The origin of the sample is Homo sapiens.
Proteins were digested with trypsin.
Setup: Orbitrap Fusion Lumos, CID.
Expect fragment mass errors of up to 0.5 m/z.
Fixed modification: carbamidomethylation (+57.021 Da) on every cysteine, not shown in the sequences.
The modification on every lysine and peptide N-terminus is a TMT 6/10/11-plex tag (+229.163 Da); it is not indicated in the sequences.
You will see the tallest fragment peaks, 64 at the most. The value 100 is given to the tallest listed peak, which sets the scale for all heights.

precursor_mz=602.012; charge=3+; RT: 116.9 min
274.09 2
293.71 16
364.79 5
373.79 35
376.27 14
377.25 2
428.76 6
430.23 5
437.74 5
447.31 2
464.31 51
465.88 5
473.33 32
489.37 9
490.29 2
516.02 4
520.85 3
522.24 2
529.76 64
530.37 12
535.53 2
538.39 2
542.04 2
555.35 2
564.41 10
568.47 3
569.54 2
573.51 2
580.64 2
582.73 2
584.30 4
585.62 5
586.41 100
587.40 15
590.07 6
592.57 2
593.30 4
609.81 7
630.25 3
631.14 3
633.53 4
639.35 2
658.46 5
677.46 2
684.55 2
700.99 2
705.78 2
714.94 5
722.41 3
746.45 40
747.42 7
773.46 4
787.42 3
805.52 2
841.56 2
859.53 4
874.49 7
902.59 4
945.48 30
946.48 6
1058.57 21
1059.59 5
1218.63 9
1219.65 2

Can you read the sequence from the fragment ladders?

A precursor at m/z 602.012 with charge 3+ means a neutral mass of 1803.014 Da.

The y series goes from the C-terminus, and its starting value is water plus a proton (19.018):
y1 376.27: +357.25 = K(+229.16)
y2 489.37: +113.10 = L/I
y3 586.41: +97.04 = P
y4 746.45: +160.04 = C(+57.02)
y5 859.53: +113.08 = L/I
Gap from the last y ion to MH+: 944.49 = a stretch of undetermined residues

Stepping through the b ions from the N-terminus, beginning from a proton (1.007):
b ion 773.46: +772.45 = a gap consistent with K(+229.16) + W, after taking off the terminal +229.16
b ion 874.49: +101.03 = T
b ion 945.48: +70.99 = A
b ion 1058.57: +113.09 = L/I
b ion 1218.63: +160.06 = C(+57.02)
Going from the last b ion to the whole peptide (MH+ minus water): 567.38 = a stretch of undetermined residues

That gives [772.45 Da]TALCPLK; these steps do not settle the rest. Mass does not tell L from I, so L stands for either.

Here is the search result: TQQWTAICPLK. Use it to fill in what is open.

The gap of 772.45 is [TMT6plex]-TQQW, calculated 772.407.
Total: 1803.012 Da calculated, 1803.014 Da from the precursor.

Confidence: 99%
Fragment matches: 293.71 -> y3++ | 373.79 -> y4++ | 376.27 -> y1 | 377.25 -> y1 isotope | 428.76 -> b5-H2O++ | 430.23 -> y5++ | 437.74 -> b5++ | 464.31 -> b6-H2O++ | 465.88 -> y6++ | 473.33 -> b6++ | 489.37 -> y2 | 490.29 -> y2 isotope | 520.85 -> b7-H2O++ | 529.76 -> b7++ | 568.47 -> y3-H2O | 586.41 -> y3 | 658.46 -> b9++ | 714.94 -> b10++ | 746.45 -> y4 | 747.42 -> y4 isotope | 773.46 -> b4 | 859.53 -> y5 | 874.49 -> b5 | 945.48 -> b6 | 946.48 -> b6 isotope | 1058.57 -> b7 | 1059.59 -> b7 isotope | 1218.63 -> b8 | 1219.65 -> b8 isotope